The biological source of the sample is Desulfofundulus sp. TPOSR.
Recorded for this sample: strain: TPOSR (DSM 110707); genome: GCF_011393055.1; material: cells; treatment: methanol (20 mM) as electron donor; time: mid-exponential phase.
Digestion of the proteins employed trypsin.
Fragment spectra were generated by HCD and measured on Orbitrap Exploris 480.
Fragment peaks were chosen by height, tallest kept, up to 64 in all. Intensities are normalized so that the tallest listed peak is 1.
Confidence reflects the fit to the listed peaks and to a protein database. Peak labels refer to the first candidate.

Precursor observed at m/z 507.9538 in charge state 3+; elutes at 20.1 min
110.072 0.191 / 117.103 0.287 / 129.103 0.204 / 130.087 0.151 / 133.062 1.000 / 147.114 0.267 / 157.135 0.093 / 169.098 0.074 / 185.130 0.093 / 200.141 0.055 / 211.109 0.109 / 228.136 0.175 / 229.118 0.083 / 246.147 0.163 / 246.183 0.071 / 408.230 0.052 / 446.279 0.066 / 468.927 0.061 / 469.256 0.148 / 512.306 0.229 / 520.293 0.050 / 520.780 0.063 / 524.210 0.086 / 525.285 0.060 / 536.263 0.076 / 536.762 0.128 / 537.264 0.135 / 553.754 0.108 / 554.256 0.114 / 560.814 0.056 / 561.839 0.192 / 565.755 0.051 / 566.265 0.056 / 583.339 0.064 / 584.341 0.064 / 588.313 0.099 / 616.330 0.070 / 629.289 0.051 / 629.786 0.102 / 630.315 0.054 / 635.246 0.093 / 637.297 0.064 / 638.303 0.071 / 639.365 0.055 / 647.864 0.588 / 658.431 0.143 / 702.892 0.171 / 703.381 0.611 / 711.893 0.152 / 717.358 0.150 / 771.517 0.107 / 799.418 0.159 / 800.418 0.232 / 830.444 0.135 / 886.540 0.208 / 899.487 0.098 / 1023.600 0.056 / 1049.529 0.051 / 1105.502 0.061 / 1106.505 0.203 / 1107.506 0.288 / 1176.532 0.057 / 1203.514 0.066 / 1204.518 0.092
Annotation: 147.114 -> y1; 246.183 -> y2; 658.431 -> y6; 771.517 -> y7; 886.540 -> y8; 1023.600 -> y9; 512.306 -> y9 2+; 561.839 -> y10 2+; 647.864 -> y12 2+; 711.893 -> y13 2+; 228.136 -> b2; 129.103 -> y1-H2O; 130.087 -> y1-NH3; 702.892 -> y13-H2O 2+; 703.381 -> y13-NH3 2+; 211.109 -> b2-NH3; 200.141 -> a2; 110.072 -> Imm-H
Assignment: VQGDVHDIGKNLVK
Confidence: 99%
Next best: none found
Chemical formula: C66H112N20O21
Monoisotopic mass: 1520.8311 Da
Precursor error: +5.6 ppm
Intensity explained: 40%
Bond coverage: 9 of 13
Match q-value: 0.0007
Measured neutral mass: 1520.840 Da
Peptide ends: one end was not made by the enzyme